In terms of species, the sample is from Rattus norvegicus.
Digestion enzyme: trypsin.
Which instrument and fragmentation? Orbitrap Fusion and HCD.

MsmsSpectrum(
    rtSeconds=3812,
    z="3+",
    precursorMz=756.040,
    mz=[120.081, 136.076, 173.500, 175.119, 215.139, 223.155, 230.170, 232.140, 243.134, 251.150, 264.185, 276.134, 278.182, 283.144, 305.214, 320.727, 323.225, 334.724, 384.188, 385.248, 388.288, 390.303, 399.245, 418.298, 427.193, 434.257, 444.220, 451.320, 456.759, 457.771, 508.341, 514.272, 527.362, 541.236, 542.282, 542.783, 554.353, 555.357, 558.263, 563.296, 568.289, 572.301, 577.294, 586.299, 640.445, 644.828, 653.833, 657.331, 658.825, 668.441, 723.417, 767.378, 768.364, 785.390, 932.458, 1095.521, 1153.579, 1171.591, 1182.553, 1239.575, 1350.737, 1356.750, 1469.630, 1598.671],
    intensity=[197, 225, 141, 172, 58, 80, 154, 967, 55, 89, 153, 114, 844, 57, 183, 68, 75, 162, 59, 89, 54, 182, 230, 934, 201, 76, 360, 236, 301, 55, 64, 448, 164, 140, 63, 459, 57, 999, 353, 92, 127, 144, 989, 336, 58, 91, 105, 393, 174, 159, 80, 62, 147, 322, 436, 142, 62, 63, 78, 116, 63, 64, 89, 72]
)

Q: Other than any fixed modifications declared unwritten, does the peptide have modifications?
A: Yes. Modification(s): a TMTpro tag on the N-terminus.

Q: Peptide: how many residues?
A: The peptide has 17 residues.

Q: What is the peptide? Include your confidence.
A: {"[TMTpro]-IHIEDDGSYFQVNPDGR": "confident"}

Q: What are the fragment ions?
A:
* 175.12 = y1
* 232.14 = y2
* 444.22 = y4
* 558.26 = y5
* 657.33 = y6
* 785.39 = y7
* 932.46 = y8
* 1095.52 = y9
* 1182.55 = y10
* 1239.58 = y11
* 1469.63 = y13
* 1598.67 = y14
* 418.30 = b1
* 555.36 = b2
* 278.18 = b2²⁺
* 668.44 = b3
* 334.72 = b3²⁺
* 399.25 = b4²⁺
* 456.76 = b5²⁺
* 514.27 = b6²⁺
* 542.78 = b7²⁺
* 1171.59 = b8
* 586.30 = b8²⁺
* 427.19 = y4-NH3
* 541.24 = y5-NH3
* 767.38 = y7-H2O
* 768.36 = y7-NH3
* 1153.58 = b8-H2O
* 577.29 = b8-H2O²⁺
* 658.83 = b9-H2O²⁺
* 390.30 = a1
* 527.36 = a2
* 640.45 = a3
* 215.14 = int IE-CO
* 223.16 = int HI-CO
* 243.13 = int IE
* 251.15 = int HI
* 276.13 = int FQ
* 120.08 = imm F
* 136.08 = imm Y
* 305.21 = whole tag

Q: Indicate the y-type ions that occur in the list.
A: y1, y2, y4, y5, y6, y7, y8, y9, y10, y11, y13 and y14.

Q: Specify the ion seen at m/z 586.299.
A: The m/z 586.299 peak is b8²⁺, meaning the first 8 residues (IHIEDDGS), charge 2+.

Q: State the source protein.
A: Cytosolic iron-sulfur assembly component 3 (Ciao3, Q5BK18), residues 41 to 57.

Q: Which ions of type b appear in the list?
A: b1, b2, b3, b4, b5, b6, b7 and b8.